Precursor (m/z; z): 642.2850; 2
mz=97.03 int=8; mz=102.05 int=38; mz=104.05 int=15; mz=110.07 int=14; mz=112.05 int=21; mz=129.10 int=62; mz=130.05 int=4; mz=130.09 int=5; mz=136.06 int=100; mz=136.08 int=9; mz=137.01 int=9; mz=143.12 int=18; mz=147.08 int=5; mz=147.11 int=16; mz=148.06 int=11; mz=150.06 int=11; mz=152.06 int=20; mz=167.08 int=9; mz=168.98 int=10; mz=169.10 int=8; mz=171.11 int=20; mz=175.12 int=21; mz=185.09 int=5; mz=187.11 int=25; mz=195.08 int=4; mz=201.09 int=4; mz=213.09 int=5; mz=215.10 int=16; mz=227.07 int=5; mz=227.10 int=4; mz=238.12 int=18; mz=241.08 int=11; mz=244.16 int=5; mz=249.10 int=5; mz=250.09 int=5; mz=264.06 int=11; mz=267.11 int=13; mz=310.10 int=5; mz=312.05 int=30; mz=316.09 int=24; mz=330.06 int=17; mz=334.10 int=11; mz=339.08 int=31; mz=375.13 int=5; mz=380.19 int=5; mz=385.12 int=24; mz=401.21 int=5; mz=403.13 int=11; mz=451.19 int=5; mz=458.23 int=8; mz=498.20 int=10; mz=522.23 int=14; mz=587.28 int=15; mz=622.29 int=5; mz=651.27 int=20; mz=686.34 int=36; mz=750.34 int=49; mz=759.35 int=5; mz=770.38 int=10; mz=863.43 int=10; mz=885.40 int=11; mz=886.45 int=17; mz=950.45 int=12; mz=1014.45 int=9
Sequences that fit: {"EGM[+15.9949]SIVEAM[+15.9949]ER": "confident, 99%"}
Modifications: oxidation on M3 and oxidation on M9
Monoisotopic mass: 1282.5533 Da
Matched intensity: 32%
Bond coverage: 7 of 10
Neutral mass: 1282.555 Da
Explained peaks: a1 (102.05) | imm(M) (104.05) | y1 (175.12) | b3-H2O (316.09) | b3 (334.10) | b4-H2O (403.13) | y3 (451.19) | y4-CH4SO (458.23) | y4 (522.23) | y5-CH4SO (587.28) | y5 (651.27) | y6-CH4SO (686.34) | y6 (750.34) | y7 (863.43) | y8-CH4SO (886.45) | y8 (950.45)

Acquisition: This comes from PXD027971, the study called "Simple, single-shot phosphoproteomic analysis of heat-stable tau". Species listed for the study: Macaca mulatta and Rattus norvegicus. The protein sample was treated with trypsin for digestion. Instrument = Q Exactive.